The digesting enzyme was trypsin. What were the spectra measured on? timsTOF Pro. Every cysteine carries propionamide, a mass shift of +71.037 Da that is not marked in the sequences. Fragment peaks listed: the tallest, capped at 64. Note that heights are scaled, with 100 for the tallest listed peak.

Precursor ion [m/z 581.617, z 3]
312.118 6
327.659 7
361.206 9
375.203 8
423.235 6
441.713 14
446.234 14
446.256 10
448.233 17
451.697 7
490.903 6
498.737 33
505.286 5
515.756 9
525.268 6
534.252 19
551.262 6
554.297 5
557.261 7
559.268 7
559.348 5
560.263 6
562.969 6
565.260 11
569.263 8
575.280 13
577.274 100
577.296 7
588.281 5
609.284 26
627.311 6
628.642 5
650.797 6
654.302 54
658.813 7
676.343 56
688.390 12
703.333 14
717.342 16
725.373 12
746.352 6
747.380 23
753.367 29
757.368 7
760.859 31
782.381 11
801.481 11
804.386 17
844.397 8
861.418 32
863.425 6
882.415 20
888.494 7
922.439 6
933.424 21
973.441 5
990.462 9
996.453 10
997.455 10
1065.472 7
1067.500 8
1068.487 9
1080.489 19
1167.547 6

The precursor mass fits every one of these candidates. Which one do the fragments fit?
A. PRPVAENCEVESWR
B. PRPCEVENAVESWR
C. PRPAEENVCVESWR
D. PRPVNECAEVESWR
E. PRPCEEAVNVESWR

B: PRPCEVENAVESWR. Count the b and y ions that match: 5 for A, 16 for B, 5 for C, 5 for D and 8 for E.

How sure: confident
Explained peaks: b5^2 at 327.659; b7^2 at 441.713; y3 at 448.233; b8^2 at 498.737; b4 at 525.268; b9^2 at 534.252; y4-18 at 559.268; b10-17^2 at 575.280; y4 at 577.274; b5 at 654.302; y5 at 676.343; a6 at 725.373; y6 at 747.380; b6 at 753.367; y7-17 at 844.397; y7 at 861.418; b7 at 882.415; y8-17 at 973.441; y8 at 990.462; b8 at 996.453; b8 isotope at 997.455; b9 at 1067.500